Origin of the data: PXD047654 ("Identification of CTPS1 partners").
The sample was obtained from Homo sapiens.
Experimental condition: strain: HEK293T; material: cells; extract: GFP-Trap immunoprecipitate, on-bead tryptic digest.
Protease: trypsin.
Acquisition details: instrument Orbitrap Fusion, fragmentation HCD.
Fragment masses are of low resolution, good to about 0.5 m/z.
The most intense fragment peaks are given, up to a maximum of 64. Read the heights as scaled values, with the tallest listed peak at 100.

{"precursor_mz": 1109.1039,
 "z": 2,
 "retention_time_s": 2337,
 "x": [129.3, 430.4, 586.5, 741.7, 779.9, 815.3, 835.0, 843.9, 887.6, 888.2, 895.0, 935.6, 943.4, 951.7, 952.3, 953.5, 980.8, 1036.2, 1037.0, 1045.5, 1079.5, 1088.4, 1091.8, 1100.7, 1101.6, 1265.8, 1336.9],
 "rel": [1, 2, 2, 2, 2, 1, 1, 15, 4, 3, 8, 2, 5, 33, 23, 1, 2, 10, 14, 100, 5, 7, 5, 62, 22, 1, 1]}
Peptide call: ISDSEGFKANLSLLRRPGEK
Reliability: good, 90%
Chemical formula: C96H161N29O31
Theoretical neutral mass: 2216.1913 Da
Precursor mass error: +0.9 ppm
Intensity explained: 21%
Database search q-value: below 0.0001
Observed mass: 2216.193 Da
Stretches of unproven order: I1-D3, S4-E5, G6-A9, N10-R15, P17-E19
Labelled peaks: y(1)-H2O 129.3 | y(4) 430.4 | y(5) 586.5 | y(15)++ 843.9 | b(16)++ 895.0 | b(9) 935.6 | y(17)++ 951.7 | b(19)++ 1036.2